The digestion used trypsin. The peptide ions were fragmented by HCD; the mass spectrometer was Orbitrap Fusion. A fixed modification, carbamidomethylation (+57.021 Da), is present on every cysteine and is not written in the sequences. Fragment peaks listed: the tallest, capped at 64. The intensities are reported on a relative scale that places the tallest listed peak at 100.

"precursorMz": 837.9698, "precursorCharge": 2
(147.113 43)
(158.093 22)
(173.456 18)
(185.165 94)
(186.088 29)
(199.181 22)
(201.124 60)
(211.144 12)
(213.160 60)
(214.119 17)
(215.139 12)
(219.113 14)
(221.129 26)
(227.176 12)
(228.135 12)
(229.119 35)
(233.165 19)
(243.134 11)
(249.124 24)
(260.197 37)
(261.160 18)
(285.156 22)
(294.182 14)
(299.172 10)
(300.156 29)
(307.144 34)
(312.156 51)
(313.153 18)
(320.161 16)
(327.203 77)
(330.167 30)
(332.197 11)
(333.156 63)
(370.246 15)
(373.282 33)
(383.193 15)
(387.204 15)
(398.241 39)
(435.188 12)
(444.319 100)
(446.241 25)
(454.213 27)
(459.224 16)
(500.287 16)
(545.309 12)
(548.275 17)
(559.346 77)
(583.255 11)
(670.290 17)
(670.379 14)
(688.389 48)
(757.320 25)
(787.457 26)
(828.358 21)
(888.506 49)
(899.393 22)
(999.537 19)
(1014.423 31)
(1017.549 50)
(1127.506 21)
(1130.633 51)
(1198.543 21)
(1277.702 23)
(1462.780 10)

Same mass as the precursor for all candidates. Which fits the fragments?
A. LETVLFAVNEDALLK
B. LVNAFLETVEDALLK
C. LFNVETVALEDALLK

Choice B, LVNAFLETVEDALLK. b and y ions matched in the spectrum: 7 for A, 16 for B and 7 for C.

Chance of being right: 99%
Marked peaks:
444.32: y4
185.17: a2
559.35: y5
327.20: b3
333.16: int. NAF
201.12: int. TV
213.16: b2
1130.63: y10
312.16: int. ETV-H2O
1017.55: y9
888.51: y8
688.39: y6
147.11: y1
398.24: b4
260.20: y2
229.12: int. VE
373.28: y3
330.17: int. ETV
300.16: int. DAL
186.09: int. NA
787.46: y7
446.24: int. NAFL
1277.70: y11
158.09: int. NA-CO
285.16: int. VNA
199.18: int. LL-CO
999.54: y9-H2O
233.17: int. FL-CO
261.16: int. FL
214.12: int. VN
370.25: a4
219.11: int. AF
670.38: y6-H2O
545.31: b5
215.14: int. LE-CO
227.18: int. LL
243.13: int. LE
332.20: int. AFL
1462.78: y13